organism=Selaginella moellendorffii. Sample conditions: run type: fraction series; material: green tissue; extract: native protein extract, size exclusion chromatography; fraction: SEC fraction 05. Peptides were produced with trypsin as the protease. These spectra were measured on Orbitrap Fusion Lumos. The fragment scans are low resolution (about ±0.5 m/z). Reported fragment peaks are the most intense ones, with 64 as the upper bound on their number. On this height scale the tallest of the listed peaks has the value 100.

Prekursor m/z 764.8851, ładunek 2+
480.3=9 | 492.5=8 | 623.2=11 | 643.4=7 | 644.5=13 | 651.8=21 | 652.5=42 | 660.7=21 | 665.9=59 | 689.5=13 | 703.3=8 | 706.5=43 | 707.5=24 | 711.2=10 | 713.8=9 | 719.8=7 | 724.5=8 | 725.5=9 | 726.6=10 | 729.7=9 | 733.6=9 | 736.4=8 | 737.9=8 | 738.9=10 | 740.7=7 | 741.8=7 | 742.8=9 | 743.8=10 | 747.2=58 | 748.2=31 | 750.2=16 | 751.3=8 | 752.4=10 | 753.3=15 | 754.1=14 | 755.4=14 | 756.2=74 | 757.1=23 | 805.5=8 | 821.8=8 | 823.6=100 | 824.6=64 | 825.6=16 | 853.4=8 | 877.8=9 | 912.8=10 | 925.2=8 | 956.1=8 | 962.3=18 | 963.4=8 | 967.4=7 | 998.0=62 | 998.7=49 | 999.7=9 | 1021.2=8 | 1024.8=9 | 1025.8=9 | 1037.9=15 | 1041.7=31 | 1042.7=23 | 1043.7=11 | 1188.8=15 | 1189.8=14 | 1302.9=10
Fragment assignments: 492.5 y4, 689.5 b5-NH3, 706.5 b5, 707.5 b5 M+1, 726.6 y6, 756.2 prec-H2O++, 805.5 y7-H2O, 823.6 y7, 824.6 y7 M+1, 1041.7 y8, 1042.7 y8 M+1, 1188.8 y9, 1189.8 y9 M+1, 1302.9 y10
Candidate: LLNFW(diox)PSM(ox)FGLR
Probability: 0.90
Elemental formula: C72H105N17O18S
Calculated mass: 1527.7544 Da
Precursor error: +0.8 ppm
Matched intensity: 36%
Backbone bonds with an ion: 6 of 11